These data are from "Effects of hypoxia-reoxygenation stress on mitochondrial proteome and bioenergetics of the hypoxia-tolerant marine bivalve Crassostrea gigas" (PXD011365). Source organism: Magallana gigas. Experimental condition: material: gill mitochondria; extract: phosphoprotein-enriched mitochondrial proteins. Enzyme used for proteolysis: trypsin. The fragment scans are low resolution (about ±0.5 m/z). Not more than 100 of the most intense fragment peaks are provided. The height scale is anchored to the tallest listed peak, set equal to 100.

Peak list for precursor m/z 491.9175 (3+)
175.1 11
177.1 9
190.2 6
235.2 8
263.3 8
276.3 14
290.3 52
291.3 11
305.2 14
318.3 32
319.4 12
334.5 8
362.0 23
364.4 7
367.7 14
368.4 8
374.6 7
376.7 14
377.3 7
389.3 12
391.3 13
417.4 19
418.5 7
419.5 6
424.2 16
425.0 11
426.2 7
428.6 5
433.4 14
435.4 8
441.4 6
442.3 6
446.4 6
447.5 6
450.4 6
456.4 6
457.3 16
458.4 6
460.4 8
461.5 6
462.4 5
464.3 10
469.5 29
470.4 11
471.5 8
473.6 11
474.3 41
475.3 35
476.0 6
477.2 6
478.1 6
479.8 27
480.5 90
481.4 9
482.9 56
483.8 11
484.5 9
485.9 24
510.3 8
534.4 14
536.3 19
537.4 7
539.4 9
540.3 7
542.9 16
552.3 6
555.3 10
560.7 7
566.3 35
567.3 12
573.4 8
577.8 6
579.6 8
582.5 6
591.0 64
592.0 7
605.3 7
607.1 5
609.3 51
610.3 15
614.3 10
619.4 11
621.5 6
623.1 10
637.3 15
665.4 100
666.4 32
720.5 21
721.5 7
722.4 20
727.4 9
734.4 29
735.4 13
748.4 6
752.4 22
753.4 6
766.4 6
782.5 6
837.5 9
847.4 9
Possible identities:
1) FQAYVLDTFQNK	firm
Formula: C69H100N16O20
Calculated monoisotopic mass: 1472.7300 Da
Precursor mass error: +0.5 ppm
Backbone bonds with an ion: 7 of 11
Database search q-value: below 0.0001
Order not fixed by the main ion series: F1-Q2, A3-Y4, Q10-K12
Annotation:
m/z 276.3: b2
m/z 362.0: b6++
m/z 376.7: y6++
m/z 389.3: y3
m/z 433.4: y7++
m/z 482.9: y8++
m/z 510.3: b4
m/z 536.3: y4
m/z 537.4: y4 M+1
m/z 609.3: b5
m/z 610.3: b5 M+1
m/z 637.3: y5
m/z 722.4: b6
m/z 752.4: y6
m/z 753.4: y6 M+1
m/z 837.5: b7